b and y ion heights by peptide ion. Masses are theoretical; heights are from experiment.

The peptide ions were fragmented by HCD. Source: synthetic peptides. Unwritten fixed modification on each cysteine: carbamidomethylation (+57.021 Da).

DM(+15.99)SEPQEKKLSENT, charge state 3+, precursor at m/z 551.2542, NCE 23
MZ 120.07 INT 10 y1
MZ 234.11 INT 2 y2
MZ 263.07 INT 30 b2
MZ 350.10 INT 3 b3
MZ 410.23 INT 1 y7²⁺
MZ 450.18 INT 1 y4
MZ 474.75 INT 1 y8²⁺
MZ 479.14 INT 4 b4
MZ 538.78 INT 1 y9²⁺
MZ 545.25 INT 73 b9²⁺
MZ 587.31 INT 28 y10²⁺
MZ 601.79 INT 1 b10²⁺
MZ 645.31 INT 1 b11²⁺
MZ 651.83 INT 8 y11²⁺
MZ 691.36 INT 1 y6
MZ 695.35 INT 100 y12²⁺
MZ 704.26 INT 1 b6
MZ 709.83 INT 2 b12²⁺
MZ 766.85 INT 8 b13²⁺
MZ 768.86 INT 1 y13²⁺

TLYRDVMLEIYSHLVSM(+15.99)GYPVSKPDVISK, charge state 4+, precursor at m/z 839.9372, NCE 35
MZ 147.11 INT 40 y1
MZ 215.14 INT 17 b2
MZ 234.14 INT 62 y2
MZ 347.23 INT 15 y3
MZ 446.30 INT 16 y4
MZ 496.77 INT 6 b8²⁺
MZ 535.32 INT 71 y10²⁺
MZ 561.29 INT 16 b9²⁺
MZ 617.83 INT 10 b10²⁺
MZ 649.33 INT 6 b5
MZ 658.38 INT 100 y6
MZ 748.40 INT 13 b6
MZ 811.41 INT 45 b13²⁺
MZ 867.95 INT 54 b14²⁺
MZ 873.50 INT 59 y8
MZ 879.44 INT 33 b7
MZ 903.47 INT 7 y24³⁺
MZ 917.48 INT 50 b15²⁺
MZ 961.00 INT 15 b16²⁺
MZ 972.57 INT 18 y9
MZ 980.51 INT 7 y18²⁺
MZ 992.52 INT 19 b8
MZ 1034.52 INT 17 b17²⁺
MZ 1063.03 INT 50 b18²⁺
MZ 1069.63 INT 88 y10
MZ 1121.57 INT 44 b9
MZ 1144.56 INT 17 b19²⁺
MZ 1234.65 INT 24 b10
MZ 1397.71 INT 10 b11
MZ 1398.71 INT 8 b24²⁺
MZ 1484.75 INT 19 b12

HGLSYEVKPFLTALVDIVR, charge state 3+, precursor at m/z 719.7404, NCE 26
MZ 175.12 INT 13 y1
MZ 195.09 INT 37 b2
MZ 308.17 INT 22 b3
MZ 387.27 INT 25 y3
MZ 395.20 INT 8 b4
MZ 502.30 INT 12 y4
MZ 506.27 INT 21 b9²⁺
MZ 558.27 INT 9 b5
MZ 579.80 INT 19 b10²⁺
MZ 601.37 INT 32 y5
MZ 622.37 INT 86 y11²⁺
MZ 636.34 INT 28 b11²⁺
MZ 686.42 INT 21 y12²⁺
MZ 687.31 INT 46 b6
MZ 714.45 INT 42 y6
MZ 722.39 INT 14 b13²⁺
MZ 735.96 INT 17 y13²⁺
MZ 778.93 INT 14 b14²⁺
MZ 785.49 INT 47 y7
MZ 786.38 INT 100 b7
MZ 800.48 INT 6 y14²⁺
MZ 882.01 INT 11 y15²⁺
MZ 885.97 INT 14 b16²⁺
MZ 886.54 INT 85 y8
MZ 914.47 INT 64 b8
MZ 925.52 INT 26 y16²⁺
MZ 982.07 INT 20 y17²⁺
MZ 999.62 INT 44 y9
MZ 1010.58 INT 34 y18²⁺
MZ 1146.69 INT 16 y10
MZ 1243.74 INT 83 y11

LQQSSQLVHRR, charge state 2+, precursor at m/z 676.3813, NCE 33
MZ 175.12 INT 100 y1
MZ 242.15 INT 60 b2
MZ 370.21 INT 17 b3
MZ 468.28 INT 12 y3
MZ 555.81 INT 36 y9²⁺
MZ 619.84 INT 35 y10²⁺
MZ 785.42 INT 8 b7
MZ 982.55 INT 10 y8
MZ 1021.54 INT 13 b9
MZ 1110.61 INT 15 y9
MZ 1177.64 INT 50 b10

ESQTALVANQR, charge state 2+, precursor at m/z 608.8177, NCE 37
MZ 175.12 INT 20 y1
MZ 217.08 INT 3 b2
MZ 294.17 INT 1 y5²⁺
MZ 303.18 INT 8 y2
MZ 345.14 INT 4 b3
MZ 417.22 INT 20 y3
MZ 446.19 INT 3 b4
MZ 488.26 INT 93 y4
MZ 517.23 INT 3 b5
MZ 587.33 INT 100 y5
MZ 630.31 INT 1 b6
MZ 700.41 INT 98 y6
MZ 771.45 INT 69 y7
MZ 872.49 INT 58 y8
MZ 1000.55 INT 5 y9
MZ 1087.59 INT 1 y10

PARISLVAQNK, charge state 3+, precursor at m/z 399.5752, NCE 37
MZ 147.11 INT 33 y1
MZ 163.10 INT 9 b3²⁺
MZ 169.10 INT 8 b2
MZ 261.16 INT 87 y2
MZ 263.16 INT 34 b5²⁺
MZ 319.70 INT 7 b6²⁺
MZ 325.20 INT 43 b3
MZ 389.21 INT 10 y3
MZ 438.28 INT 10 b4
MZ 460.25 INT 60 y4
MZ 525.31 INT 100 b5
MZ 550.33 INT 4 y10²⁺
MZ 559.32 INT 14 y5
MZ 638.40 INT 96 b6
MZ 737.47 INT 20 b7
MZ 808.50 INT 6 b8